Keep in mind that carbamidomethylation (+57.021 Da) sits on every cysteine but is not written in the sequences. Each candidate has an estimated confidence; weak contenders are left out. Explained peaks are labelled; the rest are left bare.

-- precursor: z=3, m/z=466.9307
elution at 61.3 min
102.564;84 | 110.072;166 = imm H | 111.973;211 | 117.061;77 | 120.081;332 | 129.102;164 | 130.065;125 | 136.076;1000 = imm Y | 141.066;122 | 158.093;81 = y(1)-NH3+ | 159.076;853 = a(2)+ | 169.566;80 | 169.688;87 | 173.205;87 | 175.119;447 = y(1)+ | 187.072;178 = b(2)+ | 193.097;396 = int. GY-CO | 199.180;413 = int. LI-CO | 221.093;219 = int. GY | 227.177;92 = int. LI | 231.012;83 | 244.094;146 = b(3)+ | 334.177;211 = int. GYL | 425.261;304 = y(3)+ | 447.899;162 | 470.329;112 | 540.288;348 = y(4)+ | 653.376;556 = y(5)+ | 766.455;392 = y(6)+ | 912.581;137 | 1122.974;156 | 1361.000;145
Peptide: DAGYLILLDIHR
P(correct): 99%
Monoisotopic mass: 1397.7667 Da
Matched intensity: 73%
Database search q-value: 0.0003

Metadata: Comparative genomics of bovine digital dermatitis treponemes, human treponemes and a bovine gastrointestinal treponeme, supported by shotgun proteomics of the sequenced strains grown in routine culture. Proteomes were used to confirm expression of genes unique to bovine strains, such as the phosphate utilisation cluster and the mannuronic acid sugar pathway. Conditions of this sample: organism: Treponema pedis; material: cell pellet. Digestion protease: trypsin. Instrument used: Q Exactive.